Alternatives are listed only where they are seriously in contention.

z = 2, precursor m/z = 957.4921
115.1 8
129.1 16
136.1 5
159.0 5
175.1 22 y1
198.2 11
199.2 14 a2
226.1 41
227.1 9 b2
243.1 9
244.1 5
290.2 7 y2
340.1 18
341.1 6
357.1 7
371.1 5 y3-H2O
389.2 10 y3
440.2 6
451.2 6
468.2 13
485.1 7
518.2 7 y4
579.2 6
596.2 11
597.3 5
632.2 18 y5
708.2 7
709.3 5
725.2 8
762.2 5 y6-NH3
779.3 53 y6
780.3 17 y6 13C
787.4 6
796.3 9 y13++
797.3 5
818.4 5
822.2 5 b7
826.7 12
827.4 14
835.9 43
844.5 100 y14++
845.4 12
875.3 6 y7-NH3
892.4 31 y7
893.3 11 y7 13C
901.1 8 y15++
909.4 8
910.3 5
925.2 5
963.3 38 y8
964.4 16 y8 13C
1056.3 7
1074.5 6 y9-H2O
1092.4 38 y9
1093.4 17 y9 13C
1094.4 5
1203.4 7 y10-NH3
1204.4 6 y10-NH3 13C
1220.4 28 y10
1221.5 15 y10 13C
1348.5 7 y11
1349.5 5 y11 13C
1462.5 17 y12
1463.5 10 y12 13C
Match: LLPQNQQEAIFNEVDR
How sure: very strong, 99%
Modified residues: none; Formula: C83H132N24O28; Monoisotopic mass: 1912.9643 Da; Precursor error: +2.8 ppm; Cleavages seen: 15 of 15; Species: Exaiptasia diaphana

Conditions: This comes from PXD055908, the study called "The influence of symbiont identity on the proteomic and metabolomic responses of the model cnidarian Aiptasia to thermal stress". The sample was taken from Exaiptasia diaphana. Sample conditions: material: host tissue fraction (symbionts removed). Proteins were proteolysed with trypsin. Instrument and fragmentation method: Orbitrap Fusion Lumos, HCD. The fragment scans are low resolution (about ±0.5 m/z).